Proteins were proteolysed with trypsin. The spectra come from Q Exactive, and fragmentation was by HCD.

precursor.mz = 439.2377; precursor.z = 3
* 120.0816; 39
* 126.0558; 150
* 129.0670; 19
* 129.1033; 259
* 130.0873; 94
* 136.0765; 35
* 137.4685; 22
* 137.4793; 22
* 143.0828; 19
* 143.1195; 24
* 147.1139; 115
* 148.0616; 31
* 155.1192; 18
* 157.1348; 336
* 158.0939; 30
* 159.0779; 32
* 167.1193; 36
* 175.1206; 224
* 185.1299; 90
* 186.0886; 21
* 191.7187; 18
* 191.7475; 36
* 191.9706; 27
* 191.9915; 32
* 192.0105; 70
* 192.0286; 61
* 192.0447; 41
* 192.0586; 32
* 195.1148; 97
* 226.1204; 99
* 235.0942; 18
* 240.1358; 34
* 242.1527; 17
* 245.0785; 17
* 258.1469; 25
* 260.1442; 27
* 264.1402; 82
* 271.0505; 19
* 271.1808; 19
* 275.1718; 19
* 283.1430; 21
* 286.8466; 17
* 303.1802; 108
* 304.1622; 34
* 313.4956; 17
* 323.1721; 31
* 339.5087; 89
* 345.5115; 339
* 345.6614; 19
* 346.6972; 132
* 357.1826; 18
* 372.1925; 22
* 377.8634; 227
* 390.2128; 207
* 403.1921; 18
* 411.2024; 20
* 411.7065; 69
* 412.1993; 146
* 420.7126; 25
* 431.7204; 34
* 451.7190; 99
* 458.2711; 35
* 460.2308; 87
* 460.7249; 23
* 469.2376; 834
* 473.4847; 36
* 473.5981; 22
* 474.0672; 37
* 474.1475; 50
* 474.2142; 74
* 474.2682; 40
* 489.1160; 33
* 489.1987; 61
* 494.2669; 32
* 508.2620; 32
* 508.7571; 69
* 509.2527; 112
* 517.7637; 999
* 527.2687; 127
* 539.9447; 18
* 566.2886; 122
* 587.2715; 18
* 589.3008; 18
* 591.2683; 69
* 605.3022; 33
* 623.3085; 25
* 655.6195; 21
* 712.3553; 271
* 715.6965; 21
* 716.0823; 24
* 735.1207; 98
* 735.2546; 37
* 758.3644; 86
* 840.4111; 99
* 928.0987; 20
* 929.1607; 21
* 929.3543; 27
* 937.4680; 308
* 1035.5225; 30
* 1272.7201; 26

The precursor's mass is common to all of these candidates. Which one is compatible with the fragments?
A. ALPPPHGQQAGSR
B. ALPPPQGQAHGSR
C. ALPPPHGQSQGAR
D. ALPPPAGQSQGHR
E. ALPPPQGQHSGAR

Option: E; peptide: ALPPPQGQHSGAR. Totals of matched b and y ions: 9 for A, 11 for B, 9 for C, 9 for D and 13 for E.

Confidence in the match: 0.99
Fragment ions: 129.0670 int GA, 157.1348 a2, 158.0939 y1-NH3, 167.1193 b2-H2O, 175.1206 y1, 185.1299 b2, 186.0886 int QG, 195.1148 int PP, 226.1204 int PQ, 264.1402 y5++, 283.1430 int PQG, 303.1802 y3, 323.1721 int PPQ, 345.5115 y10+++, 377.8634 y11+++, 390.2128 y4, 411.2024 int PQGQ, 411.7065 y8-H2O++, 412.1993 y8-NH3++, 420.7126 y8++, 460.2308 y9-H2O++, 460.7249 y9-NH3++, 469.2376 y9++, 508.7571 y10-H2O++, 517.7637 y10++, 527.2687 y5, 566.2886 y11++, 712.3553 y7, 840.4111 y8, 937.4680 y9